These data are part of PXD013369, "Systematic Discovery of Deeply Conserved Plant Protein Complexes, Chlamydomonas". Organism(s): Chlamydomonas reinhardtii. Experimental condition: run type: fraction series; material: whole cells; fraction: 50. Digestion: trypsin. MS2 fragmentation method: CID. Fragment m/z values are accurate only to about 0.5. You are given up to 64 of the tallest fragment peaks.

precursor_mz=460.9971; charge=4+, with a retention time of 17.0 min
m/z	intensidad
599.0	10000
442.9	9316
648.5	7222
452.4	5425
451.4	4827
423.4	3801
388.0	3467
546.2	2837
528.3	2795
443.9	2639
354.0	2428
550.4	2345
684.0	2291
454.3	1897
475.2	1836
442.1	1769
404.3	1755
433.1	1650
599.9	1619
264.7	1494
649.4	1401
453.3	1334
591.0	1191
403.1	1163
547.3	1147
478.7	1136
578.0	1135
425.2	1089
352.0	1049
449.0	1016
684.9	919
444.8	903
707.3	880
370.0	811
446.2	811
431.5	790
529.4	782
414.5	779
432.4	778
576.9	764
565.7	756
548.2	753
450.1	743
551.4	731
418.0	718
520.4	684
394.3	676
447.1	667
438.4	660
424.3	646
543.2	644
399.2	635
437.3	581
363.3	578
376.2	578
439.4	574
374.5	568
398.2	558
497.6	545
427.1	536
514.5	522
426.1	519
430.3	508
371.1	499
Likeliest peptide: KPVEPHPQADPVAATQR, 0.99
Mods: none
Theoretical neutral mass: 1839.9591 Da
Mass error: +0.1 ppm
Explained intensity: 33%
Protein match: Protein-serine/threonine phosphatase (CHLRE_03g158050v5, A0A2K3DW70)
Protein positions: 1171-1187
Neutral mass: 1839.959 Da
Order not fixed by the main ion series: K1-E4, P5-D10, T15-R17
Peaks accounted for: 404.3 is y(3), 475.2 is y(4), 546.2 is y(5), 454.3 is b(4), 550.4 is b(10)(2+), 599.0 is b(11)(2+), 648.5 is b(12)(2+), 684.0 is b(13)(2+), 528.3 is y(5)-18, 437.3 is b(4)-17, 529.4 is y(5)-18 iso1, 547.3 is y(5) iso1